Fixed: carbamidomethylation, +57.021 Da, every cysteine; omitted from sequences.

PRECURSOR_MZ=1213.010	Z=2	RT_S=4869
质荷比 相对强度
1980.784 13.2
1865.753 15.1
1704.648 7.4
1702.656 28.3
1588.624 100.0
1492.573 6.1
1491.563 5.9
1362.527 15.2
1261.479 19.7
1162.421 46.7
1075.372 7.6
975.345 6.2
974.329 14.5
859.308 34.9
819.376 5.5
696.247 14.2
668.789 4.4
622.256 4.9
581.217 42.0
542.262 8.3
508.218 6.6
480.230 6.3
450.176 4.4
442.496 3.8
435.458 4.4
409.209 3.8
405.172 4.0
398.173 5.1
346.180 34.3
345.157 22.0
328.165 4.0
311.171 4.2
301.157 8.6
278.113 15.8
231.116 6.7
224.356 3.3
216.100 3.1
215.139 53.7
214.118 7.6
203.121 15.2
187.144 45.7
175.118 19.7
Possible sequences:
1. TIMVNYNPETVSTDYDMCDR via the M+1 peak: possible
2. TIMVN(deam)YNPETVSTDYDMCDR: possible
The extra dalton could be deamidation or an isotope peak.
Source protein: Multifunctional protein CAD (CAD, P27708)
Position in protein: 969-988
Species: Homo sapiens
Neutral mass: 2424.005 Da (M+1 peak)
What each peak is for the leading candidate:
* 175.118 = y1
* 187.144 = a2
* 203.121 = MV-CO internal
* 214.118 = VN internal
* 215.139 = b2
* 231.116 = MV internal
* 278.113 = NY internal
* 328.165 = b3-H2O
* 345.157 = MVN internal
* 346.180 = b3
* 450.176 = y3
* 508.218 = MVNY internal
* 542.262 = b5-NH3
* 581.217 = y4
* 696.247 = y5
* 819.376 = b7-NH3
* 859.308 = y6
* 974.329 = y7
* 1075.372 = y8
* 1162.421 = y9
* 1261.479 = y10
* 1362.527 = y11
* 1491.563 = y12
* 1492.573 = y12 M+1
* 1588.624 = y13
* 1702.656 = y14
* 1865.753 = y15

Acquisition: Biological source: Homo sapiens. The study measures proteins newly made in response to brain-derived neurotrophic factor by combining azidohomoalanine labelling and click-chemistry enrichment (BONCAT) with SILAC (BONLAC). These runs are HEK cell experiments, analysed as BONCAT-enriched and whole-lysate samples in forward and reverse (label swap) SILAC setups, each fractionated by HILIC. Sample conditions: material: cultured cells; fraction: HILIC fraction 14. The protease used was trypsin. Fragmentation: HCD.